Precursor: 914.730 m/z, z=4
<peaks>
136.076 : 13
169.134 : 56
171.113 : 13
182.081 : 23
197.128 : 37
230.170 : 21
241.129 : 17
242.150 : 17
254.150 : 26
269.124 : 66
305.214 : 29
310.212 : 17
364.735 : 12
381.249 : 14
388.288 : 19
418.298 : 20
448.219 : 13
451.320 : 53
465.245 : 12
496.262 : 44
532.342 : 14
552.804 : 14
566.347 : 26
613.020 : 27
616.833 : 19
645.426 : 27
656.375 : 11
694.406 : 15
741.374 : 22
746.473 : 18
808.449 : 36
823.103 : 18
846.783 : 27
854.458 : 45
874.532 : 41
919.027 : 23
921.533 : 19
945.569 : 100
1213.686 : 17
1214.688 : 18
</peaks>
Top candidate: [+304.2071]-ESGYLHIQATK[+304.2071]PDTVGC[+57.0215]ALNDSPVGLAAY (0.90)
PTMs: a TMTpro tag on the N-terminus, a TMTpro tag on K11 and carbamidomethylation on C17; Calculated monoisotopic mass: 3654.8849 Da; Organism: Rattus norvegicus; Peptide ends: one end was not made by the enzyme
Labelled peaks: 136.08 is imm Y | 182.08 is y1 | 242.15 is GLA internal | 254.15 is PVG internal | 305.21 is intact tag | 496.26 is b6++ | 552.80 is b7++ | 613.02 is b11+++ | 616.83 is b8++ | 741.37 is b4 | 854.46 is b5 | 919.03 is b11++

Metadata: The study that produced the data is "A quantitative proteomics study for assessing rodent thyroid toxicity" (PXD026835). Source species: Rattus norvegicus. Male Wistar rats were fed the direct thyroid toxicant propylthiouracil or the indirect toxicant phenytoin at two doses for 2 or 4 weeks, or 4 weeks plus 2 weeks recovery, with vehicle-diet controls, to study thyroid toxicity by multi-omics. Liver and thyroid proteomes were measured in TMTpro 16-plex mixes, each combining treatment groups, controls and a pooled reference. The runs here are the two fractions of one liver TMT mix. Sample details: strain: Wistar (RjHan:WI), male; material: liver; fraction: 1. Enzyme: trypsin. Data were collected with HCD fragmentation on Q Exactive HF.